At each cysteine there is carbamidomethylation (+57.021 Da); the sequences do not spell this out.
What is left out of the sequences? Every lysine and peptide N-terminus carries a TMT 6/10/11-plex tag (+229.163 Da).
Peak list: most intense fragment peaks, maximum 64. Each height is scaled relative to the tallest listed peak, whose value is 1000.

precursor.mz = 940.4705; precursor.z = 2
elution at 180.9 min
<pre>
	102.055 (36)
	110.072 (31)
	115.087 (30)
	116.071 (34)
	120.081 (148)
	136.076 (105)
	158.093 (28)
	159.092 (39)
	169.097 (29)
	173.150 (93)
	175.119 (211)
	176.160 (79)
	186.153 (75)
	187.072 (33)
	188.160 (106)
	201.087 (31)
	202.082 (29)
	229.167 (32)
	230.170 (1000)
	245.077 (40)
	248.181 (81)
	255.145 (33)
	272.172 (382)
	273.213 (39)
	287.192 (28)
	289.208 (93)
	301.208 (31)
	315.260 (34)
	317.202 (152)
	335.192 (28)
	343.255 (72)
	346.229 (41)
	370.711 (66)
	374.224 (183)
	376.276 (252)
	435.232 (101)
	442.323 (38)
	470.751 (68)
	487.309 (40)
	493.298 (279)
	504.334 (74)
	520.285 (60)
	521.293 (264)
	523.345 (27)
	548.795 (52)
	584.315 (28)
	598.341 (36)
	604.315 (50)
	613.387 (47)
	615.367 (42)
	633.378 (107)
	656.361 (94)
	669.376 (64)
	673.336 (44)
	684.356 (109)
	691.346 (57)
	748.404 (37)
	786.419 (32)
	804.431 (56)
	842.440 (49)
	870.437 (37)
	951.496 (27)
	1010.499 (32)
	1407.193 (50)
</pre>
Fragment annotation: [(102.055, "immonium E"), (120.081, "immonium F"), (136.076, "immonium Y"), (159.092, "immonium W"), (230.170, "tag ion"), (289.208, "a(1)"), (317.202, "b(1)"), (346.229, "a(2)"), (374.224, "b(2)"), (376.276, "y(1)"), (487.309, "y(2)-NH3"), (493.298, "a(3)"), (504.334, "y(2)"), (521.293, "b(3)"), (615.367, "y(3)-H2O"), (633.378, "y(3)"), (656.361, "a(4)"), (684.356, "b(4)"), (748.404, "y(4)"), (842.440, "a(5)"), (870.437, "b(5)"), (1010.499, "y(6)")]
Top hit: SGFYWFDDEQK (firm)
Mods: only the fixed ones
Elemental formula: C83[13C]8H124N16[15N]2O25
Mass error: +3.7 ppm
Matched intensity: 56%
Measured neutral mass: 1878.926 Da

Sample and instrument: The sample was taken from Emiliania huxleyi. Digest: trypsin. Acquisition details: instrument Q Exactive HF, fragmentation HCD.